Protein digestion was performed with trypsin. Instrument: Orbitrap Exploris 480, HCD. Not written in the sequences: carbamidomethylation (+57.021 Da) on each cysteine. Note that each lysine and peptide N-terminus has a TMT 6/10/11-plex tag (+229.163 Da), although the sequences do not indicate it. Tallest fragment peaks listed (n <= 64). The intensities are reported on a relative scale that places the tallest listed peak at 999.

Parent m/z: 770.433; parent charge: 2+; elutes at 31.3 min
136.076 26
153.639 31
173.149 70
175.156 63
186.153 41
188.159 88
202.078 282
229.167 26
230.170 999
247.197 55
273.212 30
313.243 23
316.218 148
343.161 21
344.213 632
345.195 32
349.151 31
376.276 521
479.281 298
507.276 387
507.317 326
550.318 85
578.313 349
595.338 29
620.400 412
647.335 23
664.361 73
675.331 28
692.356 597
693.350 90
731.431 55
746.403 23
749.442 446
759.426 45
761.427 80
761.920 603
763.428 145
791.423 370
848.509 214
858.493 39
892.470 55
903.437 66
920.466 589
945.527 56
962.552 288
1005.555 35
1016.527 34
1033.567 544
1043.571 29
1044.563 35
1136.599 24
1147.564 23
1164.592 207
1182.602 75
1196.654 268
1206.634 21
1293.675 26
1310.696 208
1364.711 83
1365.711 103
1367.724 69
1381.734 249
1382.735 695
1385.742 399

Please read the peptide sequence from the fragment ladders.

The precursor is at m/z 770.433, its charge is 2+, and its neutral mass is 1538.851 Da.

The y series goes from the C-terminus, and its starting value is water plus a proton (19.018):
y1 376.276: +357.258 = K(+229.16)
y2 507.317: +131.041 = M
y3 620.400: +113.083 = L/I
y4 749.442: +129.042 = E
y5 848.509: +99.067 = V
y6 962.552: +114.043 = N
y8 1196.654: +234.102 = a gap that may be A + Y, or F + S, or H + P (this step gives no order)
Subtract the last y ion from the whole peptide (MH+): 343.20 = N with the terminal +229.16

b series read N-terminus first; origin at a proton (1.007):
b1 344.213: +343.206 = N with the terminal +229.16
b2 507.276: +163.063 = Y
b3 578.313: +71.037 = A
b4 692.356: +114.043 = N
b5 791.423: +99.067 = V
b6 920.466: +129.043 = E
b8 1164.592: +244.126 = a gap that may be F + P, or L/I + M (this step gives no order)
From the last b ion to the whole peptide (MH+ - H2O): 357.26 = K(+229.16)

Result: NYANVELMK, 1538.853 Da (calculated). These steps cannot tell L from I.

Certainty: confident
Peak assignments: 376.276 y1 | 507.317 y2 | 620.400 y3 | 749.442 y4 | 848.509 y5 | 962.552 y6 | 1196.654 y8 | 344.213 b1 | 507.276 b2 | 578.313 b3 | 692.356 b4 | 791.423 b5 | 920.466 b6 | 1164.592 b8 | 731.431 y4-H2O | 945.527 y6-NH3 | 675.331 b4-NH3 | 903.437 b6-NH3 | 1016.527 b7-NH3 | 1147.564 b8-NH3 | 316.218 a1 | 479.281 a2 | 550.318 a3 | 664.361 a4 | 763.428 a5 | 892.470 a6 | 1136.599 a8 | 761.427 precursor-H2O(2+) | 761.920 precursor-NH3(2+) | 343.161 NVE internal | 349.151 YAN internal | 136.076 Imm-Y | 230.170 whole tag